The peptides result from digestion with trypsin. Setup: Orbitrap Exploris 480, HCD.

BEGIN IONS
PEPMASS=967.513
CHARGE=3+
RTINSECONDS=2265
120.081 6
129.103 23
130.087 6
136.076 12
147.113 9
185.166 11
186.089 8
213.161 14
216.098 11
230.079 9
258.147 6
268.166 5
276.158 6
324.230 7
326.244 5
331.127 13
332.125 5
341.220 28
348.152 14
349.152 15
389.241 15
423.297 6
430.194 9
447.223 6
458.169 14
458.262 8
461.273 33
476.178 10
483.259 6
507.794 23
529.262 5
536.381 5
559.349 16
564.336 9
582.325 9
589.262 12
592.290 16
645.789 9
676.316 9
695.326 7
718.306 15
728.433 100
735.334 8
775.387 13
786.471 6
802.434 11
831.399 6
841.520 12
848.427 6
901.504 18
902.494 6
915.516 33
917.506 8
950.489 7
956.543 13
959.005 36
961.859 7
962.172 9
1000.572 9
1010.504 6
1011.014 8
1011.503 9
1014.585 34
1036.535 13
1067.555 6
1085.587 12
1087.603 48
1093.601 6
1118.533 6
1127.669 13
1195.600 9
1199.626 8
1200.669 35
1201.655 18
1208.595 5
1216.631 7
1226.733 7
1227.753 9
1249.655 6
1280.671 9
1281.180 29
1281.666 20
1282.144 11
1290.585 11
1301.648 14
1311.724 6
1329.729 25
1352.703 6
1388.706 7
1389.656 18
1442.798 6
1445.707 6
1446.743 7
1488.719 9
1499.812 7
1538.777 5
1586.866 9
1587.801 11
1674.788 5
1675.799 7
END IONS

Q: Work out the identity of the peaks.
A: 728.433 y7; 1014.585 b9; 915.516 b8; 461.273 y4; 129.103 y1-H2O; 507.794 b9^2; 592.290 b5; 1301.648 y12; 956.543 y9; 1127.669 b10; 841.520 y8; 1085.587 y10; 802.434 b7; 147.113 y1; 564.336 b10^2; 582.325 internal-PAVSQV; 458.262 b8^2; 1675.799 y16 M+1; 1226.733 b11; 324.230 internal-PLI; 1388.706 y13; 483.259 internal-PAVSQ; 423.297 internal-PLIV; 120.081 immonium F; 1445.707 y14; 258.147 internal-AVS; 130.087 y1-NH3; 536.381 internal-PLIVL; 1674.788 y16; 268.166 internal-PAV; 326.244 internal-LIV

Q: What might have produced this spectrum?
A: FGQKMPLIVLVDNGSTDEDIPAVSQVK
Certainty: firm, 99%

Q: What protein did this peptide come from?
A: Phosphoesterase, RecJ-like:RNA binding S1:OB-fold nucleic acid binding domain Related protein (MMP1314, Q6LXN5, Methanococcus maripaludis), residues 434 to 460.

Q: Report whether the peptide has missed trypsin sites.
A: 1: after K4.